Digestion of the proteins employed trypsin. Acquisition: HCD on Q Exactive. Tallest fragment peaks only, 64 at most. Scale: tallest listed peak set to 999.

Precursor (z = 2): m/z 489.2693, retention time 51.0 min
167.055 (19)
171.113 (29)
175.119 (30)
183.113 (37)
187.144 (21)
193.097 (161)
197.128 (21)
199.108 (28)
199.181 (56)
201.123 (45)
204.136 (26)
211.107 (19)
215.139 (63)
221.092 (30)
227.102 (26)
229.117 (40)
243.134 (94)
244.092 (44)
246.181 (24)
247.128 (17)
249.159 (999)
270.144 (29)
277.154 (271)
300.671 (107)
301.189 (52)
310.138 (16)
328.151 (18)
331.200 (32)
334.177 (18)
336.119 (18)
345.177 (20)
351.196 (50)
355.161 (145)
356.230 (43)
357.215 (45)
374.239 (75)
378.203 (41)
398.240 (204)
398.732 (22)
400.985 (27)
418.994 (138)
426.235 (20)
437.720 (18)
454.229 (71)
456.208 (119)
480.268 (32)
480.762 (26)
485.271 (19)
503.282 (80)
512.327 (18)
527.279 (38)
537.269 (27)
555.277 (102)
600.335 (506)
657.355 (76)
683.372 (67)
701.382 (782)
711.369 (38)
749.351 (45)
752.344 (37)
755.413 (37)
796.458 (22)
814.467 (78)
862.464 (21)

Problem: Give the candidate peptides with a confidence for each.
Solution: YITPEQVK
Conf.: secure, 99%
Other possibilities: none close

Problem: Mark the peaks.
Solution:
internal-TP-CO 171.113
internal-IT-CO 187.144
internal-IT-H2O 197.128
internal-TP 199.108
internal-IT 215.139
internal-PE 227.102
y2 246.181
a2 249.159
b2 277.154
y5++ 300.671
internal-TPE-H2O 310.138
internal-TPE 328.151
y6++ 351.196
internal-PEQ 355.161
y3-H2O 356.230
y3-NH3 357.215
y3 374.239
b3 378.203
y7-H2O++ 398.732
internal-PEQV 454.229
internal-TPEQ 456.208
precursor-H2O++ 480.268
y4-H2O 485.271
y4 503.282
y5 600.335
y6-H2O 683.372
y6 701.382
y7-H2O 796.458
y7 814.467

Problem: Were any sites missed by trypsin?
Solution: Zero.

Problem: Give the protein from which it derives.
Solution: Large ribosomal subunit protein uL10 (rplJ, O67760), residues 139 to 146.